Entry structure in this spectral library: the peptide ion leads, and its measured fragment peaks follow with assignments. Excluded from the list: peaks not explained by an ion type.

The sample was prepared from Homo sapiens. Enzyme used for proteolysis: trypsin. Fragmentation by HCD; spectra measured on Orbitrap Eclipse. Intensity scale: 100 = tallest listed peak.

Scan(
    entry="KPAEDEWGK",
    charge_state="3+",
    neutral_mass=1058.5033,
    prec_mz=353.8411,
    ions=[(129.102,74.1,"y1-H2O"),(130.086,20.8,"y1-NH3"),(147.113,33.7,"y1"),(159.092,74.6,"imm. W"),(186.124,17.0,"y2-H2O"),(187.097,34.8,"y3-NH3^2"),(204.134,100.0,"y2"),(226.154,22.9,"b2"),(279.182,24.2,"b3-H2O"),(297.190,37.9,"b3"),(298.140,17.0,"internal PAE"),(390.212,55.6,"y3"),(408.228,14.2,"b4-H2O"),(413.168,26.0,"internal PAED"),(426.232,19.4,"b4"),(501.246,14.7,"y4-H2O"),(523.252,10.2,"b5-H2O"),(541.260,68.8,"b5"),(634.275,17.9,"y5"),(670.308,10.5,"b6")]
)
Probability: 99%

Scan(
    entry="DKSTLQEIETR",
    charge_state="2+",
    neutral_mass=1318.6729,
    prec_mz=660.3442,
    ions=[(129.113,3.4,"imm. R"),(175.119,8.8,"y1"),(226.118,30.2,"b2-H2O"),(227.100,4.2,"b2-NH3"),(244.129,20.3,"b2"),(276.167,16.1,"y2"),(313.151,5.5,"b3-H2O"),(331.160,9.5,"b3"),(405.211,8.7,"y3"),(414.199,3.4,"b4-H2O"),(432.209,3.7,"b4"),(518.294,9.8,"y4"),(602.833,7.7,"y10^2"),(647.333,18.0,"y5"),(651.337,9.8,"precursor-H2O^2"),(757.393,4.7,"y6-H2O"),(758.375,6.2,"y6-NH3"),(775.391,42.8,"y6"),(888.480,32.4,"y7"),(989.525,42.3,"y8"),(1058.550,11.3,"y9-H2O"),(1076.555,100.0,"y9")]
)
Probability: 99%

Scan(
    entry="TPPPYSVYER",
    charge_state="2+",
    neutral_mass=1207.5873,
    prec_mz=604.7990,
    ions=[(171.113,45.4,"a2"),(175.118,22.2,"y1"),(199.108,17.7,"b2"),(399.689,8.4,"y6-H2O^2"),(457.223,14.9,"y7^2"),(505.751,49.9,"y8^2"),(554.276,24.6,"y9^2"),(653.316,12.2,"y5"),(816.373,10.5,"y6"),(913.441,50.7,"y7"),(1010.488,100.0,"y8")]
)
Probability: 99%